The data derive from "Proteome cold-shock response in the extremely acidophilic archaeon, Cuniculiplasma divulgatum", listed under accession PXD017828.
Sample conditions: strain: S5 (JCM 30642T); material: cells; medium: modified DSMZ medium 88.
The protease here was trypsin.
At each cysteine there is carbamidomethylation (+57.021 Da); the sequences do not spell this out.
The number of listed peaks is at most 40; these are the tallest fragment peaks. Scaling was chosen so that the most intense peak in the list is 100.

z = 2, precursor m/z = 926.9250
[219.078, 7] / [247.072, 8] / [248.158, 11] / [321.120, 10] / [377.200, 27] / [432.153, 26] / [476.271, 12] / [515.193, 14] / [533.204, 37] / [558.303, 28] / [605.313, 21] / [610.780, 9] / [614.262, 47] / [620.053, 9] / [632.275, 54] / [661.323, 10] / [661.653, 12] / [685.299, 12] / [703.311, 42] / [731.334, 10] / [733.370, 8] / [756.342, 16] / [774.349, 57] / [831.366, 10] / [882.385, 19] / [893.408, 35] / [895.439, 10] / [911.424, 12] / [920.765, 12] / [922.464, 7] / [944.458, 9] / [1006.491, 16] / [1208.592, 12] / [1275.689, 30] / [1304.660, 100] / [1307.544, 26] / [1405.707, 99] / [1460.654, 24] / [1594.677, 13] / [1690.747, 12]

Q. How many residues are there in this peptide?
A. Peptide length = 17 residues.

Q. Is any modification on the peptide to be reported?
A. Reportable modification: yes; oxidation on M2.

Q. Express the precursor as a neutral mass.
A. In daltons, 1851.835, from (m/z − 1.00728) × 2.

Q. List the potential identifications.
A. {"DM(+15.99)GQTVAAGLCQEVETK": 0.99}

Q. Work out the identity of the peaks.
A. y2 = 248.158; y3 = 377.200; y4 = 476.271; y5 = 605.313; y6 = 733.370; y7 = 893.408; y8 = 1006.491; y12 = 1304.660; y13 = 1405.707